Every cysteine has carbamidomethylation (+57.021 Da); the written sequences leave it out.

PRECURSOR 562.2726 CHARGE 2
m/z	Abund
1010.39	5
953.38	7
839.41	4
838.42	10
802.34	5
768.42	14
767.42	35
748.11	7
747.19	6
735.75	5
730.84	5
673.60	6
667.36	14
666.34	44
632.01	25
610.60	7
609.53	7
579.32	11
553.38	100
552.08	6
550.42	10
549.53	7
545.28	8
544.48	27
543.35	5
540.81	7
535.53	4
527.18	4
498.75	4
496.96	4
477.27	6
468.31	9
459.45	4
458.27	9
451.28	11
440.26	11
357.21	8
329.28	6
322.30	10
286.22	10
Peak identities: 322.30 is y2, 451.28 is y3, 579.32 is y4, 666.34 is y5, 767.42 is y6, 838.42 is y7, 953.38 is y8, 477.27 is y8++, 1010.39 is y9, 286.22 is b3, 357.21 is b4, 458.27 is b5, 545.28 is b6, 802.34 is b8, 468.31 is y8-H2O++, 440.26 is b5-H2O, 527.18 is b6-H2O, 329.28 is a4, 553.38 is parent-H2O++, 459.45 is b5 13C, 667.36 is y5 13C, 768.42 is y6 13C, 839.41 is y7 13C
Top hit: LGDATSQEFR, probability 99%
PTMs: none
Calculated mass: 1122.5306 Da
Precursor error: +0.1 ppm
Intensity explained: 71%
Cleavages seen: 8 of 9
Observed mass: 1122.531 Da
Order taken from the database: F9-R10

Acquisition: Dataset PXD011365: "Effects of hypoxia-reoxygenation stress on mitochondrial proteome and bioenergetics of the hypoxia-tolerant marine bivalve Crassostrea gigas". Sample: Magallana gigas. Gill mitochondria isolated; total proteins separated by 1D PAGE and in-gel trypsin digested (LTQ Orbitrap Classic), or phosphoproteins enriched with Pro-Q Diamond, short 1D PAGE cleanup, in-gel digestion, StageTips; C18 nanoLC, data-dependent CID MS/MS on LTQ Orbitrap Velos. The sample: material: gill mitochondria; extract: phosphoprotein-enriched mitochondrial proteins. For digestion, trypsin was used. Low-resolution MS/MS; allow 0.5 m/z on fragment masses.